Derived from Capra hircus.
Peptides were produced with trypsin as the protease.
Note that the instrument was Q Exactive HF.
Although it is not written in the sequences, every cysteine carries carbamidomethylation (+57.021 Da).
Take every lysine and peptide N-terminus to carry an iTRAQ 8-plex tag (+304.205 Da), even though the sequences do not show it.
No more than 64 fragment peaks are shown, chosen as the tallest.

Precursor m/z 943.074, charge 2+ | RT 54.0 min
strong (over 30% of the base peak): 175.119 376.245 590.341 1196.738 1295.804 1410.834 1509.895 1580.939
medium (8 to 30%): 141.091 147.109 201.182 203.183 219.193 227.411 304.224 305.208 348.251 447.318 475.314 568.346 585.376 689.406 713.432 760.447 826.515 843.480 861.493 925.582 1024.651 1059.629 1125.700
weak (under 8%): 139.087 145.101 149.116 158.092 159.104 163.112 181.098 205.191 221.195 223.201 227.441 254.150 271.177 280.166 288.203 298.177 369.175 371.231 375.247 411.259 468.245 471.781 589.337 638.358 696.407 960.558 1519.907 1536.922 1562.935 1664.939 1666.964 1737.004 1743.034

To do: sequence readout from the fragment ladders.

In neutral form, the 2+ precursor at m/z 943.074 has a mass of 1884.133 Da.

y series, C-terminal end first, starting from the mass of water plus a proton (19.018):
y1 175.119: +156.101 = R
y2 288.203: +113.084 = L/I
y(n) 585.376: +297.173 = an open gap
y(n) 713.432: +128.056 = Q
y(n) 826.515: +113.083 = L/I
y(n) 925.582: +99.067 = V
y(n) 1024.651: +99.069 = V
y(n) 1125.700: +101.049 = T
y(n) 1196.738: +71.038 = A
y(n) 1295.804: +99.066 = V
y(n) 1410.834: +115.030 = D
y(n) 1509.895: +99.061 = V
Remaining mass between the last y ion and MH+: 375.25 = A with the terminal +304.21

In the b series, reading runs from the N-terminus and begins at a proton (1.007):
b1 376.245: +375.238 = A with the terminal +304.21
b2 475.314: +99.069 = V
b3 590.341: +115.027 = D
b4 689.406: +99.065 = V
b5 760.447: +71.041 = A
b6 861.493: +101.046 = T
b7 960.558: +99.065 = V
b8 1059.629: +99.071 = V

So far the sequence reads AVDVATVVLQ[gap 297.173]LR, with masses in place of the unread parts. I and L are not distinguished.

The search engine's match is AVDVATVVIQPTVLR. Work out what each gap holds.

297.173 = PTV (calculated 297.169)
Peptide mass: 1884.135 Da (calculated).

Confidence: very high, 99%
Ions assigned:
mz,ion
175.119,y1
288.203,y2
585.376,y5
713.432,y6
826.515,y7
925.582,y8
1024.651,y9
1125.700,y10
1196.738,y11
1295.804,y12
1410.834,y13
1509.895,y14
376.245,b1
475.314,b2
590.341,b3
689.406,b4
760.447,b5
861.493,b6
960.558,b7
1059.629,b8
158.092,y1-NH3
271.177,y2-NH3
568.346,y5-NH3
696.407,y6-NH3
843.480,b6-H2O
1580.939,b13-NH3
348.251,a1
447.318,a2
280.166,int PTV-H2O
298.177,int PTV
371.231,int VATV
411.259,int PTVL